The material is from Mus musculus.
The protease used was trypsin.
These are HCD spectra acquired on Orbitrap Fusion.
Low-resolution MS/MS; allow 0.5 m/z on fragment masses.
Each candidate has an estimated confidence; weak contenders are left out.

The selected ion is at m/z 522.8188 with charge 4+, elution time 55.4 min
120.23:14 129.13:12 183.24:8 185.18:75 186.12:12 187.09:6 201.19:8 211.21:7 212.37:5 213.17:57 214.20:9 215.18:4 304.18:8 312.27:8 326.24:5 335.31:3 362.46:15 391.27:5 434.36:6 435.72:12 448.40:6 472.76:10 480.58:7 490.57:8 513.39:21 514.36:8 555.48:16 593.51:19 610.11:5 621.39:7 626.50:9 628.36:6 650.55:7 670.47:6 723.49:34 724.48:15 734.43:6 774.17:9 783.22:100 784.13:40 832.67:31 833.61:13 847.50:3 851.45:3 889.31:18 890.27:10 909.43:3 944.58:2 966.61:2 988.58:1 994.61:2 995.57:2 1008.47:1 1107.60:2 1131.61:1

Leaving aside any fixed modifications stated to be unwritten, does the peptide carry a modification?
Nope.

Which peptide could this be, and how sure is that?
* VLVLVPTRELGIQVHSVTK - 0.99

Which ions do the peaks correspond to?
y4 = 434.36, y6 = 670.47, y13^2 = 734.43, y14^2 = 783.22, y15^2 = 832.67, y15^3 = 555.48, y16^2 = 889.31, b2 = 213.17, b3 = 312.27, b6 = 621.39, y1-H2O = 129.13, y14-H2O^2 = 774.17, a2 = 185.18, a6 or y16^3 = 593.51

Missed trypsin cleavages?
missed=1; after R8.